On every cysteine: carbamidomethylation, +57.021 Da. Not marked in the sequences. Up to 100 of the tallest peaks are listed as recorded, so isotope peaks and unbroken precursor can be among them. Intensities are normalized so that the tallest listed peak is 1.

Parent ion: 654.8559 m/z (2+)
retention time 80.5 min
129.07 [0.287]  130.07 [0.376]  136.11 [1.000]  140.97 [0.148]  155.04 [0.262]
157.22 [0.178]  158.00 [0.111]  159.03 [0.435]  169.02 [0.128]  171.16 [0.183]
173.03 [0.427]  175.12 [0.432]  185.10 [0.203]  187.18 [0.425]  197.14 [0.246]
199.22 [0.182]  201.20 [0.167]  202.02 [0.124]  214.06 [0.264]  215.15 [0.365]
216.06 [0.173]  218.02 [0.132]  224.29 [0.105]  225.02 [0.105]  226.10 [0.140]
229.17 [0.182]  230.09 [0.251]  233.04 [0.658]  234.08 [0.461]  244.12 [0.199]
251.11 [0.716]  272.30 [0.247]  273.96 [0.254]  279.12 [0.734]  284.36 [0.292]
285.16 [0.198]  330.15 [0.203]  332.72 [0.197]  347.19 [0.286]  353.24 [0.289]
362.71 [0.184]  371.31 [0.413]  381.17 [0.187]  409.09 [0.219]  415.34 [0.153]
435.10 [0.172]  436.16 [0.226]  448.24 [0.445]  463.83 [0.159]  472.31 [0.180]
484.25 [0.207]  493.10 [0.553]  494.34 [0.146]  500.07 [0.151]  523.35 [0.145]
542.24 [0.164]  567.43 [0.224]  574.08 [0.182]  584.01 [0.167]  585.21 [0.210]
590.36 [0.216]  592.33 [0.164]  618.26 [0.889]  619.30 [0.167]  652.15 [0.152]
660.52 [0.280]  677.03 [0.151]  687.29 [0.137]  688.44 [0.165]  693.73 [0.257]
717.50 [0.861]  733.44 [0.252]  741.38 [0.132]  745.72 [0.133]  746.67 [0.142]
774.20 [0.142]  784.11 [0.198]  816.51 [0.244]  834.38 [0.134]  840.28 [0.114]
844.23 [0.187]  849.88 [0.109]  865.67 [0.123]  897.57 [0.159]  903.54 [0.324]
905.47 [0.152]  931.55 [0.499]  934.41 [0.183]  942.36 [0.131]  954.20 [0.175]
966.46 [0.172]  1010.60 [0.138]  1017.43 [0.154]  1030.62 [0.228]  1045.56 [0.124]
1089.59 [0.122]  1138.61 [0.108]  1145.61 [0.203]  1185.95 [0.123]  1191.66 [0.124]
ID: YDVDVVGLTLSK (confident)
Mods: none
Matched intensity: 28%
Order not fixed by the main ion series: G7-L8, L10-K12
What each peak is:
* 347.19 = y3
* 448.24 = y4
* 618.26 = y6
* 717.50 = y7
* 816.51 = y8
* 931.55 = y9
* 1030.62 = y10
* 1145.61 = y11
* 279.12 = b2
* 493.10 = b4
* 592.33 = b5
* 129.07 = y1-H2O
* 130.07 = y1-NH3
* 330.15 = y3-NH3
* 251.11 = a2
* 619.30 = y6 iso1

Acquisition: The sample material stems from Mycolicibacterium smegmatis. Sample conditions: material: whole cells; medium: Middlebrook 7H9; time: mid-exponential phase (OD600 0.8); genotype: nagA deletion mutant. Peptides were generated by digestion with trypsin. MS used: Orbitrap Fusion. Fragment masses are of low resolution, good to about 0.5 m/z.